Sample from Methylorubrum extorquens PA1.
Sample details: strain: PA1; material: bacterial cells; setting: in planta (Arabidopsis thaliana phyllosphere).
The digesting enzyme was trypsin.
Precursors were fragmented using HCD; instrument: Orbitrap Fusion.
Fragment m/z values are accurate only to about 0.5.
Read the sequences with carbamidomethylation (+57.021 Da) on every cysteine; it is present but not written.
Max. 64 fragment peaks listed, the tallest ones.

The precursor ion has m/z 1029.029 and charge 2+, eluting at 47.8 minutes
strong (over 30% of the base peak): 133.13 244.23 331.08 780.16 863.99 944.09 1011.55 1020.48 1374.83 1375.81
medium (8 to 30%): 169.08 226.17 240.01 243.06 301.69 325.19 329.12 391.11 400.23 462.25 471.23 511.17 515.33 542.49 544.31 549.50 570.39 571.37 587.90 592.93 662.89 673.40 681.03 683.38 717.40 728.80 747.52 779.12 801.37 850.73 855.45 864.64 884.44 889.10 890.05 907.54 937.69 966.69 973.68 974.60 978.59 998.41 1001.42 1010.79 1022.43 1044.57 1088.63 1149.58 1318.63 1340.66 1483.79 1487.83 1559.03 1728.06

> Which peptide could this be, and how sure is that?
GICPAALGTKDQQPAAFSPK, probability 0.99

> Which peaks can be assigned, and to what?
244.23 is y2, 549.50 is y5, 717.40 is y7, 973.68 is y9, 1088.63 is y10, 1374.83 is y13, 1487.83 is y14, 1559.03 is y15, 780.16 is y15++, 944.09 is y18++, 570.39 is b6, 683.38 is b7, 1340.66 is b13, 907.54 is b18++, 226.17 is y2-H2O, 400.23 is a4, 471.23 is a5, 542.49 is a6, 331.08 is b3 or y3, 863.99 is y17++ or b17++, 1020.48 is p-H2O++, 974.60 is y9 iso1, 1375.81 is y13 iso1

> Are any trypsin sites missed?
After K10; 1 in total.

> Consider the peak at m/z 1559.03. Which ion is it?
m/z 1559.03 is labelled y15, which refers to the last 15 residues (ALGTKDQQPAAFSPK), charge 1+.